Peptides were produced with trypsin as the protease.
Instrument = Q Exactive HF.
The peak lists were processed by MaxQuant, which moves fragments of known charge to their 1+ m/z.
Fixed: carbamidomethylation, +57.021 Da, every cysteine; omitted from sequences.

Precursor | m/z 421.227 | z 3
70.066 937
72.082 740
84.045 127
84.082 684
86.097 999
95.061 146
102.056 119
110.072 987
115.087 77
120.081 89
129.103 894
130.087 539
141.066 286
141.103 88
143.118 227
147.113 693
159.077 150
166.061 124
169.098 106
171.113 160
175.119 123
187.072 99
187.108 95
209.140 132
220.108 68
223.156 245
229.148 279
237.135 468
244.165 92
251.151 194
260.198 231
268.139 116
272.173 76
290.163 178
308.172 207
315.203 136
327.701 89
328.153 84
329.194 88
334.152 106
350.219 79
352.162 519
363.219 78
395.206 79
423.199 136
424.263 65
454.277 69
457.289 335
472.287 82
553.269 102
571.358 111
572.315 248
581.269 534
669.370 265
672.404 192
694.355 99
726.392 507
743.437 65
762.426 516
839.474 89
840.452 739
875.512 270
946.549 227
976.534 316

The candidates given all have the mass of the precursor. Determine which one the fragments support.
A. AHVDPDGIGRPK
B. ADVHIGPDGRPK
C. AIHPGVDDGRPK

ADVHIGPDGRPK (B).

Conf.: very strong
What each peak is: imm. P at 70.066 | imm. V at 72.082 | imm. K-NH3 at 84.082 | imm. L/I at 86.097 | imm. H at 110.072 | y1-H2O+ at 129.103 | y1-NH3+ at 130.087 | IG-CO internal at 143.118 | y1+ at 147.113 | a2+ at 159.077 | IG internal at 171.113 | b2+ at 187.072 | VH-CO internal at 209.140 | HI-CO internal at 223.156 | y4++ at 229.148 | VH internal at 237.135 | y2+ at 244.165 | HI internal at 251.151 | HIG internal at 308.172 | VHI internal at 350.219 | DVH internal at 352.162 | a4+ at 395.206 | b4+ at 423.199 | y4+ at 457.289 | y5+ at 572.315 | y6+ at 669.370 | y7+ at 726.392 | y8+ at 839.474 | y9+ at 976.534